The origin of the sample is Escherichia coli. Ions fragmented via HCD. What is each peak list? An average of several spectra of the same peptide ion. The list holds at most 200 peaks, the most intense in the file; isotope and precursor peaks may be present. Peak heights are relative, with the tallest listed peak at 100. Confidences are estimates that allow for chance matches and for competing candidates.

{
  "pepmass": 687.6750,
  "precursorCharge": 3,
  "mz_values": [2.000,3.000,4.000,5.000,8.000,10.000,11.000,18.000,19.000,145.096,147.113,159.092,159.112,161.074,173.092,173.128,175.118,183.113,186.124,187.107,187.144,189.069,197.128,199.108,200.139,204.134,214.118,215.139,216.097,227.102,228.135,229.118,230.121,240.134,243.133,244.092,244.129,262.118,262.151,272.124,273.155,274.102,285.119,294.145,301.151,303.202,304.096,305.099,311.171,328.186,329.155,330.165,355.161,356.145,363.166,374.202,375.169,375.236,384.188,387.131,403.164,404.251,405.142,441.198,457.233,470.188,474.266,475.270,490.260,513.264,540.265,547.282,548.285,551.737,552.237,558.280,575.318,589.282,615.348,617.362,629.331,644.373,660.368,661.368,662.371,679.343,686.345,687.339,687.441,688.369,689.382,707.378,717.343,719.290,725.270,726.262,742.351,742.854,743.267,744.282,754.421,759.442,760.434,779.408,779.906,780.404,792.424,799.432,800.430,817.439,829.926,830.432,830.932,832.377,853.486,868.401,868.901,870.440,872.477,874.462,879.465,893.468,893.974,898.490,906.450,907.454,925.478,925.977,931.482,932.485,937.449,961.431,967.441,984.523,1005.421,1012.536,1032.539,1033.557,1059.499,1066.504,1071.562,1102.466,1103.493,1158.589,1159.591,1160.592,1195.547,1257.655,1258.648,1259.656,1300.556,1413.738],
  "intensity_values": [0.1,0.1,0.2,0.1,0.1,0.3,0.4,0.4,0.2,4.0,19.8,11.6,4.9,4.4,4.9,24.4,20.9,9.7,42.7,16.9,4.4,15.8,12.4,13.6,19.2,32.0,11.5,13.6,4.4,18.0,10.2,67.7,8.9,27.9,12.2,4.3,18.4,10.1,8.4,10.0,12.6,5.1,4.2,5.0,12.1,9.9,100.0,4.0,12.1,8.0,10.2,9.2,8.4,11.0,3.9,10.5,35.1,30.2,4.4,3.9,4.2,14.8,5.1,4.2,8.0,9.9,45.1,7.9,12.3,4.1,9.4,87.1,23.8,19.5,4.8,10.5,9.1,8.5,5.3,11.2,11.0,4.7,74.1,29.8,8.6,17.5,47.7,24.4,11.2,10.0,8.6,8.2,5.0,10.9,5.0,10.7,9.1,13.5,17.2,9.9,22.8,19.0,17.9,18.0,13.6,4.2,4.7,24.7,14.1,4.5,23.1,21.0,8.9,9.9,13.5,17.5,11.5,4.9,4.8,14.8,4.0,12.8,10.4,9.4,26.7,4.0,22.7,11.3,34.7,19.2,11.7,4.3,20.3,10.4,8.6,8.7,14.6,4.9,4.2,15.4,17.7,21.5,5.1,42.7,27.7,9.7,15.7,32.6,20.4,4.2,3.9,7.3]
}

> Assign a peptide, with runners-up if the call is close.
MGDVTGSGVVSSMVHNVTVGK
Confidence: high, 99%
Also possible: n/a

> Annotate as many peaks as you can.
304.096: b3, 1158.589: y11, 186.124: y2-H2O, 375.169: a4, 1257.655: y12, 204.134: y2, 1159.591: y11 13C, 829.926: y17^2, 754.421: y7, 830.432: y17^2 13C, 1258.648: y12 13C, 147.113: y1, 244.129: int SGV, 779.408: y16^2, 1071.562: y10, 187.107: y2-NH3, 189.069: b2, 404.251: y4, 779.906: y16^2 13C, 853.486: y8, 301.151: int GSGV, 617.362: y6, 629.331: y12^2, 984.523: y9, 272.124: int GDV, 303.202: y3, 1160.592: y11 13C2, 830.932: y17^2 13C2, 707.378: y14^2, 1413.738: y14, 161.074: a2, 780.404: y16^2 13C2, 1259.656: y12 13C2, 403.164: b4, 305.099: b3 13C, 879.465: y18^2

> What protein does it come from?
Putative ABC transporter periplasmic-binding protein YcjN (ycjN, P76042), residues 389 to 409.

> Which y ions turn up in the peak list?
y1, y2, y3, y4, y6, y7, y8, y9, y10, y11, y12, y14, y16, y17 and y18.

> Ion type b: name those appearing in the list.
b2, b3 and b4.

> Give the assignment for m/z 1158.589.
mz=1158.589; ion=y11; description=the last 11 residues (SSMVHNVTVGK), charge 1+